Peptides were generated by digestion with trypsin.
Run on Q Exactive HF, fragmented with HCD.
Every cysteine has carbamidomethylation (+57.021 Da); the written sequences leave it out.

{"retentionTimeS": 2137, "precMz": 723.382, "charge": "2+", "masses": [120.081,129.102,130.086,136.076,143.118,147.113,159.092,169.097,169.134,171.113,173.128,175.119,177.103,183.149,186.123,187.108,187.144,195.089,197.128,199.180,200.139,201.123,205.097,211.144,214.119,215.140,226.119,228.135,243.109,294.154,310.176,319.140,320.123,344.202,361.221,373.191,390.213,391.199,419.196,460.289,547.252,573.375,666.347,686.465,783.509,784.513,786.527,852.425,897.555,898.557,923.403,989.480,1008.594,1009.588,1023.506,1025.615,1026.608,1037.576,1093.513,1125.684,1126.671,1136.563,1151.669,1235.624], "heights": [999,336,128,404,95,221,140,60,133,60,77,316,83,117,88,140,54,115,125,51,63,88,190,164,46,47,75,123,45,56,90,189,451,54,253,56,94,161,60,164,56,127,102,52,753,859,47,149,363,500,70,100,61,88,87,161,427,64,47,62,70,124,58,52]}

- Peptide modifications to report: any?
  No, none.

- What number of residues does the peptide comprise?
  Peptide length = 12 residues.

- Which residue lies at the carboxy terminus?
  K = lysine.

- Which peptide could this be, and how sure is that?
  1) IPVFHWGEGLYK | 0.99

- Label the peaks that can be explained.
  {"F immonium": 120.081, "Y immonium": 136.076, "y(1)-H2O": 129.102, "y(1)": 147.113, "b(2)": 211.144, "y(7)": 852.425, "W immonium": 159.092, "y(1)-NH3": 130.086, "y(9)": 1136.563, "a(2)": 183.149, "y(6)": 666.347, "y(8)": 989.480, "y(2)": 310.176, "b(9)": 1023.506, "y(10)": 1235.624}